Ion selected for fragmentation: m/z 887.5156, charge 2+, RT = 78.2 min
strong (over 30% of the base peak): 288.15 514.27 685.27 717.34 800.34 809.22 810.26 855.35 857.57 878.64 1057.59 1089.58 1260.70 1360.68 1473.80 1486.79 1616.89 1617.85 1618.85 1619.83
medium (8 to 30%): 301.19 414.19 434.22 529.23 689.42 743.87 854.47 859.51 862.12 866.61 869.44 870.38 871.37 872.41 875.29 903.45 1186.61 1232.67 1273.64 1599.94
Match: [+229.1629]-ALSSEWK[+229.1629]PEIR
Reliability: 99%
Calculated monoisotopic mass: 1773.0191 Da
Mass error: -1.4 ppm
Backbone bonds with an ion: 9 of 10
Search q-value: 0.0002
From protein: Neural cell adhesion molecule 1 (NCAM1, P13591)
Protein's organism: Homo sapiens
Order not fixed by the main ion series: P8-E9
Peak assignments:
- y2 +IR, 288.15
- y4 +PE, 514.27
- y5 +K[+229.1629], 871.37
- y6 +W, 1057.59
- y6(2+), 529.23
- y7 +E, 1186.61
- y8 +S, 1273.64
- y9 +S, 1360.68
- y10 +L, 1473.80
- b1 +[+229.1629]-A, 301.19
- b2 +L, 414.19
- b5 +SSE, 717.34
- b6 +W, 903.45
- b7 +K[+229.1629], 1260.70
- b9 +PE, 1486.79
- b9(2+), 743.87
- b10 +I, 1599.94
- b10(2+), 800.34
- y5-NH3, 854.47
- a5, 689.42
- a7, 1232.67
- precursor-H2O(2+), 878.64

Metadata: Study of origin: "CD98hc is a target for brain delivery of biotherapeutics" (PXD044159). The sample is from Homo sapiens. The enzyme used for digestion was trypsin. Spectra were recorded on Orbitrap Fusion using CID fragmentation. The fragment scans are low resolution (about ±0.5 m/z).